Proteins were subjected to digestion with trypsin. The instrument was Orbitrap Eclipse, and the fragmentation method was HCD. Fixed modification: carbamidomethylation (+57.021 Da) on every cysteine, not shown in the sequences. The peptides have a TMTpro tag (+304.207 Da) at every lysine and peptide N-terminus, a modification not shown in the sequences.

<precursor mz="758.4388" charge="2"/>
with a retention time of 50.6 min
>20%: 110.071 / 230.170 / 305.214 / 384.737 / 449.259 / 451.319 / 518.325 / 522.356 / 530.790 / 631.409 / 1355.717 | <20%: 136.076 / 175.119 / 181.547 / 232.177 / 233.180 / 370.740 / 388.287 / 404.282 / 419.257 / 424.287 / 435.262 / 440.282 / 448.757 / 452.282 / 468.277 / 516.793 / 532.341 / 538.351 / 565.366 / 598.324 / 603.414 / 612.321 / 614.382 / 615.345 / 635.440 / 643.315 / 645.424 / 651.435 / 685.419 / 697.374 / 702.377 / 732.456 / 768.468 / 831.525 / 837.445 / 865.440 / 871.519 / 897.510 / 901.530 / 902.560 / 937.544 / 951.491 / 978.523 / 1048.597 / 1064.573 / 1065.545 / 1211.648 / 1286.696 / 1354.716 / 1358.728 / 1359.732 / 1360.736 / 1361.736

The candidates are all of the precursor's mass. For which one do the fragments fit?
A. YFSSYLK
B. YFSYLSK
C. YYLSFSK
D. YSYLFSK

The answer is B. Compare the matched b and y ions: 7 for A, 10 for B, 7 for C and 7 for D.

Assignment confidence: 99%
Annotation: 136.08 (imm(Y)); 305.21 (tag ion); 440.28 (a1); 451.32 (y1); 468.28 (b1); 538.35 (y2); 615.35 (b2); 651.44 (y3); 702.38 (b3); 837.45 (a4); 865.44 (b4); 901.53 (y5); 978.52 (b5); 1048.60 (y6)